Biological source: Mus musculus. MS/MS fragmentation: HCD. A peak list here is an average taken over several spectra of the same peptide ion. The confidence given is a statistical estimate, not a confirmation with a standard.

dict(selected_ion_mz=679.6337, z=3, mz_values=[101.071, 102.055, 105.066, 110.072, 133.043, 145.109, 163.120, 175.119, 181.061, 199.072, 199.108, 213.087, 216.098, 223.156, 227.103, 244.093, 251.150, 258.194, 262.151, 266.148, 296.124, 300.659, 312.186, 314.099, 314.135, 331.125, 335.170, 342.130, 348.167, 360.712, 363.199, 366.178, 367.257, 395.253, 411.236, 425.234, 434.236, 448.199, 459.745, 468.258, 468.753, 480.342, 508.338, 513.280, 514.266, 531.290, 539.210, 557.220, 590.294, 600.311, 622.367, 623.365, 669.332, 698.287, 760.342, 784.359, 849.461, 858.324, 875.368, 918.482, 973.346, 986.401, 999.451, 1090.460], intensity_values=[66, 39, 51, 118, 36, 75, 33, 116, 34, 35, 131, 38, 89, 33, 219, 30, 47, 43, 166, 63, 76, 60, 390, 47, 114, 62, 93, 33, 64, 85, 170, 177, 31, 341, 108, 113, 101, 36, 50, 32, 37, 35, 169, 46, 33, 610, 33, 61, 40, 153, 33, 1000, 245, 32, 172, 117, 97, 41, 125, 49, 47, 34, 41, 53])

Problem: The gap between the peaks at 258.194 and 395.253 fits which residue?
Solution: The difference is 137.059, which corresponds to histidine (H), residue mass 137.059.

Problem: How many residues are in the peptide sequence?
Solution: Its length is 16 residues.

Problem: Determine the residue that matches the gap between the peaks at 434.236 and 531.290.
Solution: A residue mass of 97.053, that of proline (P), matches the observed gap of 97.054.

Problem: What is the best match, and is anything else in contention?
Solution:
* [iTRAQ4plex]-IHIDPESQDC[Carbamidomethyl]S[Phospho]PATSR (0.99)

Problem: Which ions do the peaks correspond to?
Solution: imm Q = 101.07; imm E = 102.06; imm H = 110.07; imm C(cam) = 133.04; cleaved tag = 145.11; y1 = 175.12; int(PE-CO) = 199.11; int(DP) = 213.09; int(SQ) = 216.10; int(HI-CO) = 223.16; int(PE) = 227.10; int(QD) = 244.09; int(HI) = 251.15; b1 = 258.19; y2 = 262.15; y5(2+) = 266.15; int(PES-H2O) = 296.12; y6-H3PO4(2+) = 300.66; b4(2+) = 312.19; int(PES) = 314.14; int(SQD) = 331.13; int(DPE) = 342.13; b5(2+) = 360.71; y3 = 363.20; int(HID) = 366.18; a2 = 367.26; b2 = 395.25; b6(2+) = 425.23; y4 = 434.24; b7-H2O(2+) = 459.75; b7(2+) = 468.75; a3 = 480.34; b3 = 508.34; y5-H2O = 513.28; y5-NH3 = 514.27; y5 = 531.29; int(PESQD) = 557.22; b9(2+) = 590.29; y6-H3PO4 = 600.31; b4 = 623.37; y6 = 698.29; y7-H3PO4 = 760.34; b6 = 849.46; y7 = 858.32; y8-H3PO4 = 875.37; b7-H2O = 918.48; y8 = 973.35; y10-H3PO4 = 1090.46